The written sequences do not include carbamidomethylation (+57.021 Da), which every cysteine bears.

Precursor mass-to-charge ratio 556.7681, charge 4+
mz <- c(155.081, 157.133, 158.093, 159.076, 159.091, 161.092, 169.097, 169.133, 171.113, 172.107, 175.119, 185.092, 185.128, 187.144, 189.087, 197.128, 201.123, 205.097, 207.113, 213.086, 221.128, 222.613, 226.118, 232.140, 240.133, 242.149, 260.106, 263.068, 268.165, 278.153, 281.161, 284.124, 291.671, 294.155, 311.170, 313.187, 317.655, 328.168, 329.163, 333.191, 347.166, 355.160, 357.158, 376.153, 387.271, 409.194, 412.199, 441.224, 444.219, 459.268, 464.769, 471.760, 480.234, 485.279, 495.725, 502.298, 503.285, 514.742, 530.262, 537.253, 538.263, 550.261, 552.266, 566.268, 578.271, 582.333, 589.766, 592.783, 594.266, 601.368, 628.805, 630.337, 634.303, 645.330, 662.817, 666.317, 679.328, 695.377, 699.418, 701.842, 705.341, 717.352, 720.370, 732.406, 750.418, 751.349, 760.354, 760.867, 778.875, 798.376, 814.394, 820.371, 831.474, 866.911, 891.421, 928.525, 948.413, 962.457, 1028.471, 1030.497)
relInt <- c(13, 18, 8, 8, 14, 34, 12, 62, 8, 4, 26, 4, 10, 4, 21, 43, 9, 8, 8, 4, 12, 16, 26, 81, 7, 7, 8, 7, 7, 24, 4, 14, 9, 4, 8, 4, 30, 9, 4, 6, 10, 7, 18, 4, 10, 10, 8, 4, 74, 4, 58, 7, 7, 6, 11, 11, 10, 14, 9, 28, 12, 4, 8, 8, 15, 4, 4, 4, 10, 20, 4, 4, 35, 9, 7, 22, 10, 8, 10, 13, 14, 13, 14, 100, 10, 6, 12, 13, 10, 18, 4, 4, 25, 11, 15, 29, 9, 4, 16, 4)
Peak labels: 634.303: y6, 161.092: a2, 317.655: y6^2, 537.253: y5, 226.118: internal APG, 278.153: y2, 189.087: b2, 357.158: internal PGAM, 798.376: y14^2, 578.271: y15^3, 705.341: y7, 284.124: internal DAP, 760.354: b13^2, 866.911: y15^2, 679.328: y18^3, 409.194: y3, 205.097: y3^2, 260.106: internal GAM, 552.266: precursor-18^4, 480.234: y4, 751.349: b13-18^2, 820.371: y8, 441.224: internal FGVH, 294.155: internal GVH, 589.766: b10^2
Ranked matches:
* STFGVHYDRDLLDAPGAMMK (confident)
Modifications: none
Precursor mass error: -0.9 ppm
Bond coverage: 11 of 19
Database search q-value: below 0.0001
Protein match: Glutamine synthetase family protein (SPO0765, Q5LVD7)
Organism: Ruegeria pomeroyi
Precursor neutral mass: 2223.043 Da
Residues the ladder does not order: S1-T2, F3-V5, Y7-D10, M19-K20
Another precursor seems to contribute: LAPVMVDLVR [z=2] - 175.119: y1, 185.128: b2, 387.271: y3, 502.298: y4, 601.368: y5, 732.406: y6, 831.474: y7, 928.525: y8

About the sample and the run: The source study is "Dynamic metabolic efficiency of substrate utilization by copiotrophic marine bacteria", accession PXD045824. Species in the dataset: Alteromonas macleodii and Ruegeria pomeroyi DSS-3. Sample details: strain: DSS-3; material: cells; medium: acetate. The proteins were cleaved with trypsin. The spectra were recorded on Orbitrap Fusion.